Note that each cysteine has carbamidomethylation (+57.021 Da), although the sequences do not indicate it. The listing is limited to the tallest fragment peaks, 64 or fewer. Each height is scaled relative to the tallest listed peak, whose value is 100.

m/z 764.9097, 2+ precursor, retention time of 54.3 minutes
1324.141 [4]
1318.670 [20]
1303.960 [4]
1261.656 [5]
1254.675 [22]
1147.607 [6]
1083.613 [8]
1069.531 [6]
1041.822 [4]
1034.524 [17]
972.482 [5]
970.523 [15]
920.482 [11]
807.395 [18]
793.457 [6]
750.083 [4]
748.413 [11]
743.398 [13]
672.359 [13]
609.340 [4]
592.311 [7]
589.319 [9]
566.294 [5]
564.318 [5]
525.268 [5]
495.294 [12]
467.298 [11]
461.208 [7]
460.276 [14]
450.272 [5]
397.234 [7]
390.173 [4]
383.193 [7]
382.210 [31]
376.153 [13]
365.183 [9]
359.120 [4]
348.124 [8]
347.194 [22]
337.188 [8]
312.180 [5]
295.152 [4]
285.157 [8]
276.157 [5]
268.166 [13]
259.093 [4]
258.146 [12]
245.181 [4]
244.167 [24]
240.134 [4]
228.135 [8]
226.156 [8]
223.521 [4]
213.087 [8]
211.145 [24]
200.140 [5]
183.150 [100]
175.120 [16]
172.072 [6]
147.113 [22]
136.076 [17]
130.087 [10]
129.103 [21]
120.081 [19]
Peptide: PIGNINLAM(+15.99)EIAEK - 0.99
Formula: C66H113N17O22S | Calculated monoisotopic mass: 1527.7967 Da | Precursor error: +5.3 ppm | Explained intensity: 72% | Organism: Homo sapiens
Identified fragments: 129.103: y1-18 | 130.087: y1-17 | 147.113: y1 | 172.072: internal GN | 183.150: a2 | 200.140: internal NI-28 | 211.145: b2 | 228.135: internal NI | 258.146: y2-18 | 268.166: b3 | 276.157: y2 | 285.157: internal IGN | 347.194: y3 | 348.124: internal AM(+15.99)E | 365.183: b4-17 | 382.210: b4 | 390.173: internal M(+15.99)EI | 460.276: y4 | 461.208: internal LAM(+15.99)E | 467.298: a5 | 495.294: b5 | 589.319: y5 | 592.311: b6-17 | 609.340: b6 | 672.359: y6-64 | 743.398: y7-64 | 793.457: b8 | 807.395: y7 | 920.482: y8 | 970.523: y9-64 | 1034.524: y9 | 1069.531: b10 | 1083.613: y10-64 | 1147.607: y10 | 1254.675: y12-64 | 1261.656: y11 | 1318.670: y12

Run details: The sample analysed here came from Homo sapiens. Recorded for this sample: clinical group: histologically normal; time: adult; material: esophagus; extract: basic reversed-phase peptide fractionation; method: basic reversed-phase fractionation, LTQ Orbitrap Elite; fraction: 09. Note that fragmentation was by HCD.